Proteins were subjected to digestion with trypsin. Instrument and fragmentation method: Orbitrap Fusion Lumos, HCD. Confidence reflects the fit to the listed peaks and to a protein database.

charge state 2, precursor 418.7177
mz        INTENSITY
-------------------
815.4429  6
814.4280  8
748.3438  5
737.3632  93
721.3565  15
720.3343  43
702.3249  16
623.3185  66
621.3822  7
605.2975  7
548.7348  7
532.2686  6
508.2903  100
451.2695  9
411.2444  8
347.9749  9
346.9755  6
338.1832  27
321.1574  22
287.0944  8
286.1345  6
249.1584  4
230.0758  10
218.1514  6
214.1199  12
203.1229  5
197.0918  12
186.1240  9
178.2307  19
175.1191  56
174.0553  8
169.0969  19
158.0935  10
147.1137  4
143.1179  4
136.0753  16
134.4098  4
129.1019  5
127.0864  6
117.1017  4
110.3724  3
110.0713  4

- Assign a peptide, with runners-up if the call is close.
  VGGDGIYR
Certainty: 0.99

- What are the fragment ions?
  y4: 508.2903
y7: 737.3632
y5: 623.3185
y1: 175.1191
y7-NH3: 720.3343
y2: 338.1832
y2-NH3: 321.1574
Y immonium: 136.0753
b3: 214.1199
y1-NH3: 158.0935
y3: 451.2695
a3: 186.1240
a2: 129.1019

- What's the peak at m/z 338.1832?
  m/z: 338.1832 | Ion: y2 | Description: the last 2 residues (YR), charge 1+

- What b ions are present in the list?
  b3.